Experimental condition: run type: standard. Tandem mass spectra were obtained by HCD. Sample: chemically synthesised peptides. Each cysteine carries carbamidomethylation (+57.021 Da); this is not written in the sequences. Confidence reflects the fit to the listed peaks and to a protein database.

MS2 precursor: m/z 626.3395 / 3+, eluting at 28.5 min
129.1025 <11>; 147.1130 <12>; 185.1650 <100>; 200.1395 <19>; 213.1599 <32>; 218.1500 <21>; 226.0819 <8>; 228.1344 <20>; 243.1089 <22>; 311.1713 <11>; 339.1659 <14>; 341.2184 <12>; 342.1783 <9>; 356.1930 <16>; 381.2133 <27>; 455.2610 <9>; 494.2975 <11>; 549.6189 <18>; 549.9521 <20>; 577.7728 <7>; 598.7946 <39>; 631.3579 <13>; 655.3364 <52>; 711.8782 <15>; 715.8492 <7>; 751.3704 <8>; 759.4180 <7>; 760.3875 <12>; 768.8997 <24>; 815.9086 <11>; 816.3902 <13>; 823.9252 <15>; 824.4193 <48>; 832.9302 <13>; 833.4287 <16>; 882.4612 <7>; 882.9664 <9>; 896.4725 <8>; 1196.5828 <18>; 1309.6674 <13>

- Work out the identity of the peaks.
  147.1130 → y1 +K
218.1500 → y2 +A
381.2133 → y3 +Y
494.2975 → y4 +L
631.3579 → y5 +H
759.4180 → y6 +Q
896.4725 → y7 +H
1196.5828 → y10 +GNE
598.7946 → y10++
1309.6674 → y11 +L
655.3364 → y11++
711.8782 → y12++ +I
768.8997 → y13++ +N
832.9302 → y14++ +Q
882.4612 → y15++ +V
213.1599 → b2 +IV
341.2184 → b3 +Q
455.2610 → b4 +N
129.1025 → y1-H2O
200.1395 → y2-H2O
760.3875 → y13-NH3++
823.9252 → y14-H2O++
824.4193 → y14-NH3++
185.1650 → a2
228.1344 → VQ internal
243.1089 → QN internal
342.1783 → VQN internal
356.1930 → QNI internal
833.4287 → y14++ isotope
882.9664 → y15++ isotope

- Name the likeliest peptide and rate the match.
  1. IVQNILGNEHQHLYAK: very strong

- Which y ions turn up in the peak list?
  y1, y2, y3, y4, y5, y6, y7, y10, y11, y12, y13, y14 and y15.